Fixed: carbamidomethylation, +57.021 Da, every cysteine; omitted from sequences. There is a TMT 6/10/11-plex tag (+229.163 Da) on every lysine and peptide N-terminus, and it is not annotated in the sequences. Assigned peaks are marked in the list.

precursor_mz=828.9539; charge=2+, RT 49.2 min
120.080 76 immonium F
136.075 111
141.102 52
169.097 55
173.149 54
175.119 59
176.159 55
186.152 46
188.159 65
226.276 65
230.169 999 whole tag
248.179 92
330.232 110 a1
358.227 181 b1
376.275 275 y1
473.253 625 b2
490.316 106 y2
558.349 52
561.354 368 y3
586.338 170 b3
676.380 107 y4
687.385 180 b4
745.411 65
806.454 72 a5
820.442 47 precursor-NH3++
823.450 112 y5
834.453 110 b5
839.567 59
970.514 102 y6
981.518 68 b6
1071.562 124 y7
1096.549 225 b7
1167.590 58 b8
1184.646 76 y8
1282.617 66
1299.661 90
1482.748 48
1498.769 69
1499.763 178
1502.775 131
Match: QDITFFDANK
Reliability: 99%
Lower-ranked matches: n/a
Chemical formula: C70[13C]8H119N15[15N]2O22 | Monoisotopic mass: 1655.8925 Da | Precursor mass error: +0.5 ppm | Intensity explained: 75% | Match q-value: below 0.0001 | Source protein: Mitochondrial potassium channel ATP-binding subunit (ABCB8, Q9NUT2)

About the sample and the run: Derived from Homo sapiens. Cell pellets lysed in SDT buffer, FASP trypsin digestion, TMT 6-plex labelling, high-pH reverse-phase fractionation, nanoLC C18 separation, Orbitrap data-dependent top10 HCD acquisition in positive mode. Experimental condition: strain: SaOS-2; material: osteosarcoma cells; tmt mix: MST4 overexpression and empty vector control, three replicates each. The protein sample was treated with trypsin for digestion. Recorded with HCD fragmentation (instrument: Orbitrap Fusion).